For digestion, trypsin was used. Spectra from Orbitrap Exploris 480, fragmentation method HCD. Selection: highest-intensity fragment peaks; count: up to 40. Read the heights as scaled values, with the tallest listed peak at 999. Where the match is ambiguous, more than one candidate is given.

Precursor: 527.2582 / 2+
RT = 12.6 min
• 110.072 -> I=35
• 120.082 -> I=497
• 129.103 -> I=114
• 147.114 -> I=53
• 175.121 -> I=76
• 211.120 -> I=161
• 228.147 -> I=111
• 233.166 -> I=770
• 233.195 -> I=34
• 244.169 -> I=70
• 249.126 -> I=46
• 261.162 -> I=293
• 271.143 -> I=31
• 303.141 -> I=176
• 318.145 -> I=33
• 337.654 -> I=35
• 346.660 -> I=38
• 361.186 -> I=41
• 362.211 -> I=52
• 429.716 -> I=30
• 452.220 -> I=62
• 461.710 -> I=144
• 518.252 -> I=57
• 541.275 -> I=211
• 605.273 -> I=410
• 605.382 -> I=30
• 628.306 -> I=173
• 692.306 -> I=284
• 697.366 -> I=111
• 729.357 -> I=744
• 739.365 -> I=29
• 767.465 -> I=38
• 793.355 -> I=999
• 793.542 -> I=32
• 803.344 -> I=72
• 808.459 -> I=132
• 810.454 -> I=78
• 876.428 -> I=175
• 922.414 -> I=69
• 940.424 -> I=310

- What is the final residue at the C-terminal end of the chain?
  Arginine, i.e. R.

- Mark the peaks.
  y1: 175.12
y3: 361.19
y5: 605.27
y5^2: 303.14
y6: 692.31
y6^2: 346.66
y7: 793.36
y8: 940.42
b2: 261.16
b3: 362.21
y5-64: 541.28
y5-64^2: 271.14
y6-64: 628.31
y6-18^2: 337.65
y7-64: 729.36
y8-64: 876.43
y8-18: 922.41
y8-18^2: 461.71
a2: 233.17
prec-18^2: 518.25
internal FT: 249.13
F immonium: 120.08

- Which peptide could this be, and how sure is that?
  #1 IFTSPM[+15.9949]GER - 99%

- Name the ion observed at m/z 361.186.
  m/z 361.186, ion y3, the last 3 residues (GER), charge 1+.